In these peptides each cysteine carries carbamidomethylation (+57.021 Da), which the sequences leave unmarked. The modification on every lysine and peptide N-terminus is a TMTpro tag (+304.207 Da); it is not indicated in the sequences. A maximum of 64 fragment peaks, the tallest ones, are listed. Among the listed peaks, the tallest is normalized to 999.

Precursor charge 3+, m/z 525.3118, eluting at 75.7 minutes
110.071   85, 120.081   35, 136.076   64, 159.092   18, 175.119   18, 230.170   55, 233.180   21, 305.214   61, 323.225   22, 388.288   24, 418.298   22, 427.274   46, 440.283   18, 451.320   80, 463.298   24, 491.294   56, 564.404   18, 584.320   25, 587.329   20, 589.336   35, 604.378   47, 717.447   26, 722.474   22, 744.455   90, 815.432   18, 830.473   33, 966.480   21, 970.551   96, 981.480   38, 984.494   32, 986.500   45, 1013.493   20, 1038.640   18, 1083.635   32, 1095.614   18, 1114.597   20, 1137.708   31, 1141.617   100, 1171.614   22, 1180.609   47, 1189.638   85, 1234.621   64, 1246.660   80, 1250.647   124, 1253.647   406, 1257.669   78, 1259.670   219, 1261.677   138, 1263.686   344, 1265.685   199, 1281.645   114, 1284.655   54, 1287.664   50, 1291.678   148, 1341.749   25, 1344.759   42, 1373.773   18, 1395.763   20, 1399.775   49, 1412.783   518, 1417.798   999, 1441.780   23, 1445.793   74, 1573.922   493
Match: WLPEGTLK, carrying a sodium ion in place of a proton (+21.982 Da) at an undetermined site (prob. 40%)
Observed mass: 1572.914 Da
Fragment annotation: Imm-W at 159.092, whole tag at 305.214, y1 at 451.320, a1 at 463.298, b1 at 491.294, y2 at 564.404, b2 at 604.378, y4 at 722.474, y6 at 970.551, y7 at 1083.635, parent at 1573.922

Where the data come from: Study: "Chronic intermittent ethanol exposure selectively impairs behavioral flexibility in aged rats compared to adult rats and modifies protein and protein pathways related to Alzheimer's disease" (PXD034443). The sample originates from Rattus norvegicus. Conditions of this sample: material: hippocampus; time: young adult (8 weeks old at start); tmt mix: ethanol gavage and water gavage rats; fraction: 13. Enzymatic digestion was performed using trypsin. Instrument: Q Exactive HF.